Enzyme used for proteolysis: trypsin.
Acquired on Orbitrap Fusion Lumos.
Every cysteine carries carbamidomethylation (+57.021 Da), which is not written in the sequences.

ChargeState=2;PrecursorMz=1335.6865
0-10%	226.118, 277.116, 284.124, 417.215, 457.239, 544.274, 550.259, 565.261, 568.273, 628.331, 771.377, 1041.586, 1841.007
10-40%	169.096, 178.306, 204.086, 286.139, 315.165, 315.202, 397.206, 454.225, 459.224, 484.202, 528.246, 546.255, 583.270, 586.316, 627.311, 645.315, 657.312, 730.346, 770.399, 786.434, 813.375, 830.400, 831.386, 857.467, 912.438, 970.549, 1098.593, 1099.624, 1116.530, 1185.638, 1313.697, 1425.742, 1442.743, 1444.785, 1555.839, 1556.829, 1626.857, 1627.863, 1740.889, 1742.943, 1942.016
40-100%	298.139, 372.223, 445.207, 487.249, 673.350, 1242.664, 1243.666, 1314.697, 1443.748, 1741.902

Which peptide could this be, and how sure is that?
  VGEPAEFTVNALEAGSGALALSVDGPAK [99%]

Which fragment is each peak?
169.096  int(PA)
226.118  int(GPA)
277.116  int(EF)
284.124  int(GEP)
286.139  b3
298.139  int(EPA)
315.165  int(TVN)
315.202  y3
372.223  y4
445.207  int(PAEF)
454.225  b5
487.249  y5
546.255  int(PAEFT)
565.261  b6-H2O
583.270  b6
586.316  y6
673.350  y7
730.346  b7
786.434  y8
813.375  b8-H2O
831.386  b8
857.467  y9
912.438  b9-H2O
970.549  y10
1041.586  y11
1098.593  y12
1185.638  y13
1242.664  y14
1243.666  y14 isotope
1313.697  y15
1314.697  y15 isotope
1442.743  y16
1443.748  y16 isotope
1555.839  y17
1626.857  y18
1627.863  y18 isotope
1740.889  y19
1741.902  y19 isotope

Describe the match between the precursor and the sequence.
Calc. m/z 1335.6847, error +1.4 ppm.